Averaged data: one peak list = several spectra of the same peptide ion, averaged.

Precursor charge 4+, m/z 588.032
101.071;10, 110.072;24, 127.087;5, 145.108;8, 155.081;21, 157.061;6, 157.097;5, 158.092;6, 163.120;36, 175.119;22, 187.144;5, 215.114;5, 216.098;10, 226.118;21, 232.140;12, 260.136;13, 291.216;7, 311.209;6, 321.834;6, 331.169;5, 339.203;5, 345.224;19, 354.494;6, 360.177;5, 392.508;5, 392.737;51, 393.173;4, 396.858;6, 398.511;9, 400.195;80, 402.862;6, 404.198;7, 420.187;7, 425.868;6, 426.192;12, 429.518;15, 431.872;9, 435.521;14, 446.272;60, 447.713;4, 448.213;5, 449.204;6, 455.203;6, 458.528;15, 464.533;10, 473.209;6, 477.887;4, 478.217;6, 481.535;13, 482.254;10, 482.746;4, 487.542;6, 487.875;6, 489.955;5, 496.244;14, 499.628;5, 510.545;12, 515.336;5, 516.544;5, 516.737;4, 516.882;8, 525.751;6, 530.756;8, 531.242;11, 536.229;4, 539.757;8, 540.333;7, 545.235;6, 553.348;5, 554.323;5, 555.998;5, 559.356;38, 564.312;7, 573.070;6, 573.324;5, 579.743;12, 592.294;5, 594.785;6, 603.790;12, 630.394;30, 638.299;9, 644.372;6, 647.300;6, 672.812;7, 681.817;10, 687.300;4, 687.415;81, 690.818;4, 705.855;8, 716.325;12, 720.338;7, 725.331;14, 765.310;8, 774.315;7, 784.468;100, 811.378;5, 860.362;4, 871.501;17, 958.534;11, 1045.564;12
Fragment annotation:
175.12 → y(1)
232.14 → y(2)
345.22 → y(3)
446.27 → y(4)
559.36 → y(5)
630.39 → y(6)
687.42 → y(7)
784.47 → y(8)
392.74 → y(8)^2
871.50 → y(9)
958.53 → y(10)
1045.56 → y(11)
260.14 → b(1)
545.24 → b(9)^2
435.52 → b(11)^3
464.53 → b(12)^3
860.36 → b(16)^2
158.09 → y(1)-17
215.11 → y(2)-17
400.20 → b(3)-98
496.24 → b(9)-98^2
536.23 → b(9)-18^2
539.76 → b(10)-98^2
579.74 → b(10)-18^2
603.79 → b(11)-98^2
647.30 → b(12)-98^2
690.82 → b(13)-98^2
774.32 → b(14)-18^2
811.38 → b(16)-98^2
127.09 → internal PG-28
155.08 → internal PG
216.10 → internal SQ
226.12 → internal PGA
339.20 → internal PGAL
592.29 → internal PGRGSH
101.07 → Imm-Q
110.07 → Imm-H
145.11 → tag ion
Assignment: [iTRAQ4plex]-DAS[Phospho]PGRGSHSQSSSPGALTLGR (prob. 98%)
Modifications: an iTRAQ 4-plex tag on the N-terminus and phosphorylation on S3 | Calculated monoisotopic mass: 2348.0992 Da | From protein: Synapsin-1 (Syn1, O88935) | Residues the ladder does not order: A2-H9, S10-Q11

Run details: The sample comes from Mus musculus. Peptide fragmentation: HCD.